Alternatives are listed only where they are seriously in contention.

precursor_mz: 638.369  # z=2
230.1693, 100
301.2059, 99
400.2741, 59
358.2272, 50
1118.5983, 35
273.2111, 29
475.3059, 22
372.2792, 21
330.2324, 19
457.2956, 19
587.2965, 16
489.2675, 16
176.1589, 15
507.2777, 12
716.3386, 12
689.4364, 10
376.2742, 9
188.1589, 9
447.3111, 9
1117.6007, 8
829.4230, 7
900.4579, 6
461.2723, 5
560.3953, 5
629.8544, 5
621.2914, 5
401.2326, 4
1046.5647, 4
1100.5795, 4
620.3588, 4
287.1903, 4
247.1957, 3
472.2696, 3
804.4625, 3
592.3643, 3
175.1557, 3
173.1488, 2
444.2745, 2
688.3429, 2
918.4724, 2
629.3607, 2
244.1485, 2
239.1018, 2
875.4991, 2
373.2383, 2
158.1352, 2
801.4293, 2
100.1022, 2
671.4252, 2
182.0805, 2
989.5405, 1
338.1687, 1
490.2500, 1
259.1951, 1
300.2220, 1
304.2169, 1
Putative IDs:
  [TMT6plex]-GNADEIAK[TMT6plex], probability 99%
Backbone bonds with an ion: 7 of 7
Peak annotations: 230.1693 whole tag, 259.1951 a1, 287.1903 b1, 373.2383 a2, 376.2742 y1, 401.2326 b2, 444.2745 a3, 447.3111 y2, 472.2696 b3, 560.3953 y3, 587.2965 b4, 629.3607 precursor-H2O^2+, 629.8544 precursor-NH3^2+, 671.4252 y4-H2O, 688.3429 a5, 689.4364 y4, 716.3386 b5, 801.4293 a6, 804.4625 y5, 829.4230 b6, 875.4991 y6, 900.4579 b7, 989.5405 y7

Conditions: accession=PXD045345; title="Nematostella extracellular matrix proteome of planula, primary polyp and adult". Organism: Nematostella vectensis. Sample details: material: decellularized mesoglea (extracellular matrix). The protease used was trypsin. Tandem mass spectra were obtained on Q Exactive.